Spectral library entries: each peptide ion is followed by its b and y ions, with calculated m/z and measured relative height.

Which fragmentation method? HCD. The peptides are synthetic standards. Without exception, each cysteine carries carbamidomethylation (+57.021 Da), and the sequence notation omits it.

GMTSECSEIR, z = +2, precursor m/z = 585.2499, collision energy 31
175.119  15% y1
189.069  33% b2
288.203  26% y2
290.117  17% b3
332.658  3% y5^2
397.179  3% y6^2
417.246  8% y3
440.695  5% y7^2
491.219  12% y8^2
504.278  31% y4
664.308  81% y5
793.351  69% y6
880.383  100% y7
981.431  85% y8

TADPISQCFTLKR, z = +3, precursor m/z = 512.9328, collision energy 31
173.092  39% b2
175.119  12% y1
288.119  22% b3
303.214  4% y2
412.726  3% y6^2
416.298  3% y3
476.755  3% y7^2
517.346  6% y4
520.271  45% y8^2
576.813  18% y9^2
625.340  100% y10^2
664.414  9% y5
682.853  43% y11^2
718.372  6% y12^2
824.445  14% y6
952.503  9% y7
1039.535  38% y8
1152.619  4% y9

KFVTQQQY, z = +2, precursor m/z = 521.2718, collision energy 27
182.081  100% y1
276.171  13% b2
302.676  11% b5^2
310.140  27% y2
366.706  35% b6^2
375.239  99% b3
430.735  20% b7^2
438.198  14% y3
476.287  34% b4
566.257  3% y4
604.345  54% b5
667.305  9% y5
732.404  54% b6
766.373  1% y6
860.462  41% b7

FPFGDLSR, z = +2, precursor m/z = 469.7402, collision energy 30
175.119  4% y1
245.128  22% b2
262.151  2% y2
347.680  3% y6^2
375.235  15% y3
392.197  2% b3
396.206  100% y7^2
490.262  5% y4
547.283  60% y5
677.329  2% b6
694.352  96% y6
791.405  23% y7

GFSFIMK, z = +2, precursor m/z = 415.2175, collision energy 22
147.113  6% y1
205.097  21% b2
278.153  11% y2
292.129  3% b3
313.173  1% y5^2
386.707  5% y6^2
391.237  7% y3
538.306  11% y4
625.338  100% y5

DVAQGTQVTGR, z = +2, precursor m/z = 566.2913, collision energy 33
175.119  4% y1
215.103  41% b2
232.140  8% y2
286.140  11% b3
333.188  18% y3
414.198  1% b4
423.725  2% y8^2
432.257  12% y4
459.244  2% y9^2
471.220  2% b5
560.315  12% y5
661.363  15% y6
718.384  100% y7
846.443  33% y8
900.442  6% b9
917.480  39% y9

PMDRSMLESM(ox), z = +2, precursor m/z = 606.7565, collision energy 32
166.053  100% y1
229.101  3% b2
253.085  79% y2
344.127  3% b3
359.654  8% b6^2
382.128  3% y3
416.196  7% b7^2
480.717  13% b8^2
500.229  7% b4
524.234  6% b9^2
587.261  5% b5
718.301  32% b6
831.385  52% b7
869.386  5% y7
960.428  95% b8
984.412  12% y8
1047.460  22% b9
1115.453  10% y9

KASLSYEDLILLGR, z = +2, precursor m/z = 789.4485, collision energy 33
175.119  11% y1
200.139  22% b2
232.140  19% y2
287.171  13% b3
345.224  15% y3
400.255  15% b4
458.309  26% y4
487.287  8% b5
571.393  14% y5
650.351  5% b6
684.477  48% y6
779.393  4% b7
799.504  30% y7
894.420  9% b8
928.546  39% y8
1007.504  7% b9
1091.609  51% y9
1120.589  7% b10
1178.642  100% y10
1233.672  4% b11
1291.726  27% y11
1346.757  1% b12
1378.758  65% y12
1449.795  45% y13

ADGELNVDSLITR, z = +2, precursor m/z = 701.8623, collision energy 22
175.119  8% y1
187.071  17% b2
244.093  8% b3
276.167  26% y2
373.135  38% b4
389.251  18% y3
486.219  28% b5
502.335  7% y4
515.798  6% y9^2
580.320  3% y10^2
589.367  19% y5
608.830  15% y11^2
666.344  4% y12^2
699.331  25% b7
704.394  100% y6
803.462  36% y7
814.358  5% b8
901.390  1% b9
917.505  65% y8
1014.474  3% b10
1030.589  34% y9
1127.558  4% b11
1159.632  2% y10
1216.653  3% y11
1228.606  1% b12

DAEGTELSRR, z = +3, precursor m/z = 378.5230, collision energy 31
175.119  25% y1
187.071  24% b2
209.630  2% y3^2
266.172  19% y4^2
330.693  8% y5^2
381.217  10% y6^2
409.728  100% y7^2
418.252  4% y3
474.249  80% y8^2
509.767  10% y9^2
531.336  2% y4
660.379  2% y5

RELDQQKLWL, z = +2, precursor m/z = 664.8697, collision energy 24
286.151  2% b2
318.181  29% y2
399.235  2% b3
431.265  6% y3
449.741  5% b7^2
506.283  65% b8^2
514.262  17% b4
559.360  4% y4
599.322  100% b9^2
642.321  7% b5
687.419  2% y5
770.379  19% b6
815.477  6% y6
898.474  31% b7
1011.558  36% b8

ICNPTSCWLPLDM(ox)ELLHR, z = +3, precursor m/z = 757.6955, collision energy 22
175.119  1% y1
274.122  51% b2
388.165  19% b3
570.298  18% y9^2
843.411  4% y13^2
893.934  7% y14^2
942.461  100% y15^2
999.482  100% y16^2
1019.407  3% b8
1079.498  10% y17^2
1132.491  1% b9
1139.588  19% y9
1438.751  1% y11

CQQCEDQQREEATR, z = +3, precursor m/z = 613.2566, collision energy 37
175.119  27% y1
289.096  40% b2
347.204  24% y3
417.155  11% b3
445.228  8% y7^2
476.246  17% y4
509.257  100% y8^2
566.771  50% y9^2
605.289  13% y5
631.292  48% y10^2
711.307  95% y11^2
775.337  87% y12^2
839.366  10% y13^2

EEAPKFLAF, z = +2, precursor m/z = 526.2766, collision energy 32
166.086  100% y1
237.123  27% y2
259.092  22% b2
330.130  3% b3
361.715  12% y6^2
497.276  2% y4
555.277  1% b5
625.371  6% y5
702.346  4% b6
722.424  25% y6
793.461  13% y7
815.430  5% b7
886.467  5% b8